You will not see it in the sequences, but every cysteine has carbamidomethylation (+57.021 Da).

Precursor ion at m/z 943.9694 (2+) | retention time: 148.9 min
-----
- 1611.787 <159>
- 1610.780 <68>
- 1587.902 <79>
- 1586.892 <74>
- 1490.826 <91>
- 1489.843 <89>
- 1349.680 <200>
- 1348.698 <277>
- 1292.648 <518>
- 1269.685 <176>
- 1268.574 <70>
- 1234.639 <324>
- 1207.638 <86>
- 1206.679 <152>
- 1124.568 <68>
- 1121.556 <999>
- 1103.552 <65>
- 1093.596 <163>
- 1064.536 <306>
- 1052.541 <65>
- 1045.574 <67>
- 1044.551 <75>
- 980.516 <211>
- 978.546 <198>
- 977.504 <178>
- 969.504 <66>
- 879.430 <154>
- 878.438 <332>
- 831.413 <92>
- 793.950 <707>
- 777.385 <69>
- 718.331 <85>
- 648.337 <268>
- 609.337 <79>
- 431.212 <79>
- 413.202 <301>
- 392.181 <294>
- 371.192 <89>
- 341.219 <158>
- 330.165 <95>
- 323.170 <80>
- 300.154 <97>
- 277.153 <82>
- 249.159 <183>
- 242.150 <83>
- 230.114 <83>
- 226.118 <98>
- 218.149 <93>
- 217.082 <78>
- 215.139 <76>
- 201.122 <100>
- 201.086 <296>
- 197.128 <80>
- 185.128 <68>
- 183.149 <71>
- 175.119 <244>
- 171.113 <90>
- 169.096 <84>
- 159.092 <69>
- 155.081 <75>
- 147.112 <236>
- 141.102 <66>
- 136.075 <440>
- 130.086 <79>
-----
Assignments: 136.075 [imm(Y)]; 159.092 [imm(W)]; 175.119 [y1]; 249.159 [a2]; 277.153 [b2]; 392.181 [b3]; 777.385 [y6]; 878.438 [y7]; 977.504 [y8]; 1064.536 [y9]; 1103.552 [y10-H2O]; 1121.556 [y10]; 1234.639 [y11]; 1610.780 [y14]
Sequence: LYDFNLGSVTESSLWR [99%]
Intensity explained: 35%; Bonds covered: 9 of 15; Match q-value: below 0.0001; Protein match: VPS10 domain-containing receptor SorCS3 (Sorcs3, Q8VI51); Protein's organism: Mus musculus; Stretches of unproven order: L1-Y2, F4-N5, E11-W15
Further peaks fit a co-eluting peptide: TDITYPAGFMDVISIDK, charge 2, m/z 943.47; its peaks: 147.112 [y1]; 217.082 [b2]; 330.165 [b3]; 431.212 [b4]; 1124.568 [y10]; 1292.648 [y12]

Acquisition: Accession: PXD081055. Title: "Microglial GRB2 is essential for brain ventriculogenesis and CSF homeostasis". Origin (species): Mus musculus. Recorded for this sample: material: whole brain; genotype: microglia-specific Grb2 knockout (Cx3cr1-Cre Grb2 fl/fl); health: hydrocephalus. The sample was digested using trypsin. Mass spectrometer Q Exactive Plus, fragmentation HCD.